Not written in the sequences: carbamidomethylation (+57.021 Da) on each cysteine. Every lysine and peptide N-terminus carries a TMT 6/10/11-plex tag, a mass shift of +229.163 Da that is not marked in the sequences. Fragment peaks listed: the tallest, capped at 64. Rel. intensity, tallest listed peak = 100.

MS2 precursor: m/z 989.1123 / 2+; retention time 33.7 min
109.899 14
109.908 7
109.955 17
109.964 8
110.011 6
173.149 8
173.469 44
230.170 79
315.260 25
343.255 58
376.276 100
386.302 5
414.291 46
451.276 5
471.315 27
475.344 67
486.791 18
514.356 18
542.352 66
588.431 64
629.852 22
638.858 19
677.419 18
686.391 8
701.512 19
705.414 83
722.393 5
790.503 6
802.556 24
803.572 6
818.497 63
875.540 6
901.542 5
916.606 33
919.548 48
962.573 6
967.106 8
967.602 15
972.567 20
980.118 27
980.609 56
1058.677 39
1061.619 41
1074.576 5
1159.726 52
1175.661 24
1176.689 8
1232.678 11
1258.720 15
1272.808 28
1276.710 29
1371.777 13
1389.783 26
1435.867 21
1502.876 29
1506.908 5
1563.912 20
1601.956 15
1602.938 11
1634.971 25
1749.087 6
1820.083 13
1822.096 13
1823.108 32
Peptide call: LAGAYLTAANTIIVK, 99%
PTMs: only the fixed ones
Molecular formula: C86[13C]8H159N19[15N]2O24
Calculated monoisotopic mass: 1976.2076 Da
Error: +1.2 ppm
Cleavages seen: 13 of 14
Precursor neutral mass: 1976.210 Da
Assignments:
m/z 230.17: intact tag
m/z 315.26: a1
m/z 343.26: b1
m/z 376.28: y1
m/z 414.29: b2
m/z 471.32: b3
m/z 475.34: y2
m/z 514.36: a4
m/z 542.35: b4
m/z 588.43: y3
m/z 677.42: a5
m/z 701.51: y4
m/z 705.41: b5
m/z 790.50: a6
m/z 802.56: y5
m/z 818.50: b6
m/z 901.54: b7-H2O
m/z 916.61: y6
m/z 919.55: b7
m/z 972.57: b8-H2O
m/z 1058.68: y8
m/z 1061.62: b9
m/z 1159.73: y9
m/z 1175.66: b10
m/z 1272.81: y10
m/z 1276.71: b11
m/z 1371.78: b12-H2O
m/z 1389.78: b12
m/z 1435.87: y11
m/z 1502.88: b13
m/z 1506.91: y12
m/z 1601.96: b14
m/z 1634.97: y14

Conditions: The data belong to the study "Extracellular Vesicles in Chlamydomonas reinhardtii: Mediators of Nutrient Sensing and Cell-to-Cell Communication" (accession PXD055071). Derived from Chlamydomonas reinhardtii. Sample details: material: extracellular vesicles from culture medium. Protease used: trypsin. The instrument was Orbitrap Fusion, and the fragmentation method was HCD.